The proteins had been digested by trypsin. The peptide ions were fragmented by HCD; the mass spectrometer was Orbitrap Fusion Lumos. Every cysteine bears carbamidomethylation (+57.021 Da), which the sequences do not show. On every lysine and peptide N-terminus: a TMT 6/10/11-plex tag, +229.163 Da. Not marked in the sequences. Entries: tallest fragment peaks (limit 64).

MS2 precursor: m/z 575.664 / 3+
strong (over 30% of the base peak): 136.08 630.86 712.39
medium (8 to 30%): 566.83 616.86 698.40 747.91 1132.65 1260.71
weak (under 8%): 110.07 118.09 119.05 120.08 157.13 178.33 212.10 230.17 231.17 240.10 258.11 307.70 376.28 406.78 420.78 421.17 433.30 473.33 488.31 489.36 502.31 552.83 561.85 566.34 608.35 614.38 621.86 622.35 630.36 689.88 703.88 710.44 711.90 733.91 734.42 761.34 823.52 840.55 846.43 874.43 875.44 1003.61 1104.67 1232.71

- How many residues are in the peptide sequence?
  Number of residues: 12.

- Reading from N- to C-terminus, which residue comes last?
  V (valine).

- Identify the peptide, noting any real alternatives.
  IRDLLYEQYAIV
ID confidence: 99%
Next best: nothing close

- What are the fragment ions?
  630.86	b8^2
712.39	b9^2
136.08	immonium Y
566.83	b7^2
747.91	b10^2
1260.71	b8
1132.65	b7
502.31	b6^2
230.17	intact tag
231.17	y2
118.09	y1
420.78	b5^2
614.38	b3
840.55	b5
621.86	b8-H2O^2
823.52	b5-NH3
1104.67	a7
703.88	b9-NH3^2
1003.61	b6
622.35	b8-NH3^2
307.70	b3^2
240.10	internal EQ-H2O
421.17	internal YEQ
258.11	internal EQ
710.44	b4-NH3

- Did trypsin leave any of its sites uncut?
  1; cleavage was missed after R2.

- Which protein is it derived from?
  Cleavage and polyadenylation specificity factor subunit 2 (CPSF2, Q9P2I0), residues 771 to 782.

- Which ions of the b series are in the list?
  b3, b5, b6, b7, b8, b9 and b10.

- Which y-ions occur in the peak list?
  y1 and y2.